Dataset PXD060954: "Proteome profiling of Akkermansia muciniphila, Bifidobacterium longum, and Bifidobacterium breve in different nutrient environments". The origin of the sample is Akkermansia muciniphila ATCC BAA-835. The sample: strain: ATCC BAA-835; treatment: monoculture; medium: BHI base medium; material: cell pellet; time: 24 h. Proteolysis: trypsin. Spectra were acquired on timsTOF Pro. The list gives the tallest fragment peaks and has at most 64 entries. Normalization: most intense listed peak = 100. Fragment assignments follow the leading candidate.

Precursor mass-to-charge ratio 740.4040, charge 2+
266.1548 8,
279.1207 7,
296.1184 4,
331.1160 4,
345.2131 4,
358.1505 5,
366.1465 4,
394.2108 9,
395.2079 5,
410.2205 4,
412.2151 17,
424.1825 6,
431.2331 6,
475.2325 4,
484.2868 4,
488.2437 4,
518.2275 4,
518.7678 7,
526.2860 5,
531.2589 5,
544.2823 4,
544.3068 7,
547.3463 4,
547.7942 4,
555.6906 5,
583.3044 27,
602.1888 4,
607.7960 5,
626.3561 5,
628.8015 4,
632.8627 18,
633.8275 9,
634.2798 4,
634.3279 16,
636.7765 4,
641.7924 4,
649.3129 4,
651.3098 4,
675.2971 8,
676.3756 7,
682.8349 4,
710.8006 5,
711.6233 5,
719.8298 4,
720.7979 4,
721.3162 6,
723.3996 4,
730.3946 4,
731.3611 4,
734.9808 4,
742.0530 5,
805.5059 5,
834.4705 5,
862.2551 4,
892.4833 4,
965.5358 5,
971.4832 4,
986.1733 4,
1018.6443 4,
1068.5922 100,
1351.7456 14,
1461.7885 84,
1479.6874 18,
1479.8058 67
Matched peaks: y4 (431.2331); y6 (730.3946); y9 (1068.5922); y11 2+ (632.8627); y12 (1351.7456); y12 2+ (676.3756); b4 (412.2151); y9-NH3 2+ (526.2860); b3-NH3 (296.1184); b4-H2O (394.2108); precursor (1479.8058); internal LWIA (484.2868)
Top hit: QSPVPQLWIAGQR, probability 90%
Molecular formula: C67H106N20O18; Calculated mass: 1478.7994 Da; Precursor error: -4.0 ppm; Backbone bonds with an ion: 5 of 12; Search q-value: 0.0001; Source protein: AB hydrolase-1 domain-containing protein (Amuc_1017, B2UQV8); Residues: 176-188; Organism: Akkermansia muciniphila; Measured neutral mass: 1478.793 Da